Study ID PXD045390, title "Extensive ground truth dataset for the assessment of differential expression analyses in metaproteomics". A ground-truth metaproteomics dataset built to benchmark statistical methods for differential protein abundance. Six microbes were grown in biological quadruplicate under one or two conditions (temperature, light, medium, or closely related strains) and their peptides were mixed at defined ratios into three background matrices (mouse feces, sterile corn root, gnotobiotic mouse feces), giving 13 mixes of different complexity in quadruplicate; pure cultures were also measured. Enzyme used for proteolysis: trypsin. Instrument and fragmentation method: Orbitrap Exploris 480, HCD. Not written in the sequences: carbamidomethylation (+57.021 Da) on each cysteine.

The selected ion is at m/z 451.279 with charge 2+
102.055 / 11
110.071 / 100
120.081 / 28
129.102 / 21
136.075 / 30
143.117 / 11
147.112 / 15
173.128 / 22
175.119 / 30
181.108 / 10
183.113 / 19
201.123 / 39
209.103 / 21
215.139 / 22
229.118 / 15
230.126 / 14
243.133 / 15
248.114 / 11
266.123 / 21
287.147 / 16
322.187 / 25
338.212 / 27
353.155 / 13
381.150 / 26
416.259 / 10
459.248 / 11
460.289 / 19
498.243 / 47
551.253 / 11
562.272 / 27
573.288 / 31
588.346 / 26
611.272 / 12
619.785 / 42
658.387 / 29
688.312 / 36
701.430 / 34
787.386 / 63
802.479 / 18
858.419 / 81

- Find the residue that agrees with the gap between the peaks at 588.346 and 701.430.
  The distance between the peaks is 113.084, which fits the residue mass of leucine or isoleucine (L/I), 113.084.

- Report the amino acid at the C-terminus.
  R, that is, arginine.

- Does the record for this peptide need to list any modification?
  No, nothing to report.

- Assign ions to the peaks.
  y1 +R 175.119 | y4 +TIA 460.289 | y5 +Q 588.346 | y6 +L 701.430 | y7 +T 802.479 | b2 +VT 201.123 | b2-H2O 183.113 | a2 173.128

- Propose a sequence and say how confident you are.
  VTLQTIAR (99%)

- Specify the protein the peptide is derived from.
  LacI family transcriptional regulator (RL3793, Q1MCP7, Rhizobium johnstonii), residues 7 to 14 (not unique: other genes encoding it, 7).